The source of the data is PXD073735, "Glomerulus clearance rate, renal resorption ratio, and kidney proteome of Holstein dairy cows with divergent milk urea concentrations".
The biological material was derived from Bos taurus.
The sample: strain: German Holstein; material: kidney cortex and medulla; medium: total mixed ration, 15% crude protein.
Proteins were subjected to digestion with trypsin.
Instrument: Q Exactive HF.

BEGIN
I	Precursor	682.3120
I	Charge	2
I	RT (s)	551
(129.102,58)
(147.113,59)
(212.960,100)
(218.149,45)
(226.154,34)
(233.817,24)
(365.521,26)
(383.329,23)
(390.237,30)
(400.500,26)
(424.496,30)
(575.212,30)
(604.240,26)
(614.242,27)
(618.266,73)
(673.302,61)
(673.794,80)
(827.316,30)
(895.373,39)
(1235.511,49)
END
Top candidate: KPENSEC(pam)DATAK
Estimated probability: 99%
Chemical formula: C54H90N16O23S; Calculated monoisotopic mass: 1362.6085 Da; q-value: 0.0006; Observed mass: 1362.609 Da
Marked peaks:
147.113 y1+ +K
218.149 y2+ +A
390.237 y4+ +AT
895.373 y8+
1235.511 y11+ +PEN
618.266 y11++
226.154 b2+ +KP
129.102 y1-H2O+
673.302 precursor-H2O++
673.794 precursor-NH3++